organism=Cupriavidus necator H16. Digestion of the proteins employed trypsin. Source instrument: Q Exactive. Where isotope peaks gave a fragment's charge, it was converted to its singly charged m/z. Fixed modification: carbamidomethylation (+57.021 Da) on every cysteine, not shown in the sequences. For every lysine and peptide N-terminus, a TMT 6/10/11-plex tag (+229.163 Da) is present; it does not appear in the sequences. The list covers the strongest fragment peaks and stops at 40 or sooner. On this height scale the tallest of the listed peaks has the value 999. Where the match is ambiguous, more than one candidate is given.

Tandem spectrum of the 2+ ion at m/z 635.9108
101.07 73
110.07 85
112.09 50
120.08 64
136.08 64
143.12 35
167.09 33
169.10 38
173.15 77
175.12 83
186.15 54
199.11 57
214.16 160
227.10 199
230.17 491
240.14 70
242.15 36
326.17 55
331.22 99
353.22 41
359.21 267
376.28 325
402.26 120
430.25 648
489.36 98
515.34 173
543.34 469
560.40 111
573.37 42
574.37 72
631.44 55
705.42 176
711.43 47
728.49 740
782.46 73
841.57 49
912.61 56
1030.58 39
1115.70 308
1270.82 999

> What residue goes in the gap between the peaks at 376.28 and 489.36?
It works out to 113.08, which fits leucine or isoleucine (L/I) (residue mass 113.08).

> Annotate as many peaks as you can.
169.10 [int(PA)], 230.17 [tag ion], 240.14 [int(PAA)], 331.22 [a1], 353.22 [int(AIPA)], 359.21 [b1], 376.28 [y1], 402.26 [a2], 430.25 [b2], 489.36 [y2], 515.34 [a3], 543.34 [b3], 560.40 [y3], 631.44 [y4], 711.43 [b5], 728.49 [y5], 782.46 [b6], 841.57 [y6], 912.61 [y7], 1270.82 [precursor]

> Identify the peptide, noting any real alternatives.
EAIPAALK (0.99)

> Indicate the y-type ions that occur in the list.
y1, y2, y3, y4, y5, y6 and y7.